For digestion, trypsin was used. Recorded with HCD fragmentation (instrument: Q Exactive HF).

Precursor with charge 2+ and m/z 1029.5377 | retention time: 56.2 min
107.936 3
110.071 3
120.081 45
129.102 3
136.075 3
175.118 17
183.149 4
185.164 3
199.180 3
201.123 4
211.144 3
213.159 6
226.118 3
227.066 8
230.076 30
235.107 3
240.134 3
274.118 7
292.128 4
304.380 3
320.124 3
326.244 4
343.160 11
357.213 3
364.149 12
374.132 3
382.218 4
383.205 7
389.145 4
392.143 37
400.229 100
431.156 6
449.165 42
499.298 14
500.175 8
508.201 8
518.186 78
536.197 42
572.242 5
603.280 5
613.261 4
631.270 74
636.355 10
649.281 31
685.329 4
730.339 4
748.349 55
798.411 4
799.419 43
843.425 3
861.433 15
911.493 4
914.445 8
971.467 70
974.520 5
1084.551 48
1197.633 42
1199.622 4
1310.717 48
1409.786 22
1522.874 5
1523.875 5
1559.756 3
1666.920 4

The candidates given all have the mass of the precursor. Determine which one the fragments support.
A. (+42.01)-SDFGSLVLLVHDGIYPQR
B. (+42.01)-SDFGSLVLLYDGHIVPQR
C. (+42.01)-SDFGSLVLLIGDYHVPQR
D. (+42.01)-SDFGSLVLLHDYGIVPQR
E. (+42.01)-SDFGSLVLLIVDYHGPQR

Answer: C
Ion types: b and y; matched: 15 for A, 17 for B, 21 for C, 17 for D and 16 for E.

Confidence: near certain, 99%
Peak labels: imm H = 110.071, imm F = 120.081, imm Y = 136.075, y1 = 175.118, int LV-CO = 185.164, int SL = 201.123, int LV = 213.159, int PQ = 226.118, b2-H2O = 227.066, int FGS-H2O = 274.118, int FGS = 292.128, int DFG = 320.124, int LVL = 326.244, int GSLV = 357.213, a3 = 364.149, b3-H2O = 374.132, y3-H2O = 382.218, y3-NH3 = 383.205, b3 = 392.143, y3 = 400.229, b4-H2O = 431.156, b4 = 449.165, y4 = 499.298, a5 = 508.201, b5-H2O = 518.186, b5 = 536.197, b6-H2O = 631.270, y5 = 636.355, b6 = 649.281, b7-H2O = 730.339, b7 = 748.349, y6 = 799.419, b8-H2O = 843.425, b8 = 861.433, y7 = 914.445, y8 = 971.467, b9 = 974.520, y9 = 1084.551, y10 = 1197.633, y11 = 1310.717, y12 = 1409.786, y13 = 1522.874, y13 isotope = 1523.875, b14 = 1559.756, y15 = 1666.920